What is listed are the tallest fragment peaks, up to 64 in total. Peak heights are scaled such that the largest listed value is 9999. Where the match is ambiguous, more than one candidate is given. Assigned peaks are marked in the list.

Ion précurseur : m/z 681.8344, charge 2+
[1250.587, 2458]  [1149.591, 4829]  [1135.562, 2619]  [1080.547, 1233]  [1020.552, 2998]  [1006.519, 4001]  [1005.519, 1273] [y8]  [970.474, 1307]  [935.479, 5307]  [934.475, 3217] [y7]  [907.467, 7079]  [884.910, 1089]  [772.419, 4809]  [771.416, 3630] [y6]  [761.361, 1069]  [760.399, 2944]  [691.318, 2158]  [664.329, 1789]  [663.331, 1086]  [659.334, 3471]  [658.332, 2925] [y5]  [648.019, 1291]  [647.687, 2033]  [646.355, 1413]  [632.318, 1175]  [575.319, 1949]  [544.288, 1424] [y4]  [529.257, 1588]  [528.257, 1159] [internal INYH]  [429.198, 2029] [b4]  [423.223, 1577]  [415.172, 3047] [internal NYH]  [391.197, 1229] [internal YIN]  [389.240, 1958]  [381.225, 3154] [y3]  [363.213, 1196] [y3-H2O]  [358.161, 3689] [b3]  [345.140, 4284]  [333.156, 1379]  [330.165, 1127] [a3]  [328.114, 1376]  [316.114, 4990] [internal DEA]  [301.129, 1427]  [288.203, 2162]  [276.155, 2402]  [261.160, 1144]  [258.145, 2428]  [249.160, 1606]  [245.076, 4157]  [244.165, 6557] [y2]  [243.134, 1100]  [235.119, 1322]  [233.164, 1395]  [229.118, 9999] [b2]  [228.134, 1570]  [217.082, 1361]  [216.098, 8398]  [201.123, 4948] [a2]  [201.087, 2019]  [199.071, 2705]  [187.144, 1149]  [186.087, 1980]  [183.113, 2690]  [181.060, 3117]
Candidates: {"LDEAYINYHPK": 0.99}
PTMs: none | Molecular formula: C63H91N15O19 | Monoisotopic mass: 1361.6616 Da | Precursor mass error: -5.4 ppm | Matched intensity: 33% | Bond coverage: 8 of 10 | Species: Chlorobaculum tepidum | Neutral mass: 1361.654 Da | Termini: one end was not made by the enzyme | Residues whose order the peaks leave open: L1-D2, P10-K11

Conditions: The biological source of the sample is Chlorobaculum tepidum TLS. Recorded for this sample: material: whole cell lysate; time: 20 hours post incubation. Proteolysis was carried out with trypsin. Fragmentation method: HCD.